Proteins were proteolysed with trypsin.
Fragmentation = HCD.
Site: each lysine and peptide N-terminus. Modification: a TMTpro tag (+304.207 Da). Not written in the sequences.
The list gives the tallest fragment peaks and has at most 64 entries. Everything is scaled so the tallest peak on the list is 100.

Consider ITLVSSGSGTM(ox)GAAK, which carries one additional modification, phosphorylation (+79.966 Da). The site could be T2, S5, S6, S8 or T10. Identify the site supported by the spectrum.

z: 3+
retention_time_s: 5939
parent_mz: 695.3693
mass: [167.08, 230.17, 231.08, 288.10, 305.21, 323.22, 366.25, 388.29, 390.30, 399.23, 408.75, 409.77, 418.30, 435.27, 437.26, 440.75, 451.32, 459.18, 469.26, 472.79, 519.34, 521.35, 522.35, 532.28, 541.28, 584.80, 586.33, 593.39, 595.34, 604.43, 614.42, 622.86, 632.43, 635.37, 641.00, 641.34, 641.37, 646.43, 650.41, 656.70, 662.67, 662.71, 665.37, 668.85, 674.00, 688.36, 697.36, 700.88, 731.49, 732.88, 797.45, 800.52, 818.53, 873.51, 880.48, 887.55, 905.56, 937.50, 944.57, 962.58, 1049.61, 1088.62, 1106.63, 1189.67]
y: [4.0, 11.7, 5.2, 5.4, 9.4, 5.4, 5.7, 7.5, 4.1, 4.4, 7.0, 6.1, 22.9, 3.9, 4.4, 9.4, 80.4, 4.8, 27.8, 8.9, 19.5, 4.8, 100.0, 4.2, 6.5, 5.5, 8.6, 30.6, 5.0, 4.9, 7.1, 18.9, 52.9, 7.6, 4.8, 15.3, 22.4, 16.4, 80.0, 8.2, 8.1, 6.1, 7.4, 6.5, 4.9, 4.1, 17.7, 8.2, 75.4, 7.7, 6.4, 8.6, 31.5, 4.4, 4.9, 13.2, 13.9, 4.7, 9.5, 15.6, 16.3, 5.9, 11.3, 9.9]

It sits on T10: ITLVSSGSGT(ph)M(ox)GAAK. Putting the modification on T10 matches b8 at 1049.61 and b9 at 1106.63; putting it on S8 does not. Take b6 at 905.56, b7 at 962.58 and b8 at 1049.61: this evidence fits T10 and not S6. The observation of b5 at 818.53, b7 at 962.58 and b8 at 1049.61 is consistent with T10 and inconsistent with S5.

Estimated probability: 99%
Labelled peaks:
305.21,whole tag
390.30,a1
399.23,y5^2
418.30,b1
440.75,y6-H3PO4^2
451.32,y1
469.26,y7-H3PO4^2
519.34,b2
522.35,y2
541.28,y9-H3PO4^2
584.80,y10-H3PO4^2
593.39,y3
604.43,a3
614.42,b3-H2O
632.43,b3
650.41,y4
662.71,prec-H3PO4^3
731.49,b4
797.45,y5
800.52,b5-H2O
818.53,b5
880.48,y6-H3PO4
887.55,b6-H2O
905.56,b6
937.50,y7-H3PO4
944.57,b7-H2O
962.58,b7
1049.61,b8
1088.62,b9-H2O
1106.63,b9
1189.67,b10-H3PO4